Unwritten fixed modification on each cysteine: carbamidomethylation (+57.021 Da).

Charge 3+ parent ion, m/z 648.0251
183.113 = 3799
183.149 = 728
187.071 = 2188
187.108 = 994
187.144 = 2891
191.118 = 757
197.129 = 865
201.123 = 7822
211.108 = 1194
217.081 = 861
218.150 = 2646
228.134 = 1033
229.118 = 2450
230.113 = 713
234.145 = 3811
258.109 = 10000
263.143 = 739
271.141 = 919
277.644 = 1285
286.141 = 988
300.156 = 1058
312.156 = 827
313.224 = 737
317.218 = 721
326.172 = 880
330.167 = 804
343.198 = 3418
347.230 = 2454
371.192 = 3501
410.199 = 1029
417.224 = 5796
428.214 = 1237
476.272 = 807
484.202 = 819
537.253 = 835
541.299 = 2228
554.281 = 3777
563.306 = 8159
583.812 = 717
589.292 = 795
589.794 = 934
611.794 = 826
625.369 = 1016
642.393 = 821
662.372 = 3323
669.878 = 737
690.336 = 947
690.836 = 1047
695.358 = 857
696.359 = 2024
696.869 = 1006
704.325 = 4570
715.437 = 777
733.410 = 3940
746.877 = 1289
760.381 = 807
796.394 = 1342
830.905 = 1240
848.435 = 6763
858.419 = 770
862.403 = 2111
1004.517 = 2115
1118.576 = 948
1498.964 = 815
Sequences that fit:
1. AADIIGIGINGVDAVSELSK, 0.99
Molecular formula: C84H144N22O30 | Precursor error: +6.0 ppm | Explained intensity: 43% | Bonds covered: 11 of 19 | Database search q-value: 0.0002 | Order not shown by the fragments: A1-D3, I5-G6, I7-I9, N10-V12, S19-K20
Matched peaks: b3 = 258.109; y5 = 563.306; y8 = 848.435; y7 = 733.410; y2 = 234.145; b4 = 371.192; a4 = 343.198; y6 = 662.372; y3 = 347.230; b6 = 541.299; ADI internal = 300.156; GIG internal = 228.134; VDA internal = 286.141; y11 = 1118.576; NGV internal = 271.141; SEL-H2O internal = 312.156; y4 = 476.272; SEL internal = 330.167; a3 = 230.113

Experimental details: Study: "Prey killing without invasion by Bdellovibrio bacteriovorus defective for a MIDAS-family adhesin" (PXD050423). Sample details: organism: Escherichia coli prey with Bdellovibrio bacteriovorus predator; strain: B. bacteriovorus HD100 Δbd0875 on E. coli S17-1; material: empty bdelloplasts enriched by Percoll gradient; genotype: predator deletion of bd0875 (MIDAS adhesin). enzyme=trypsin. Run on Q Exactive, fragmented with HCD.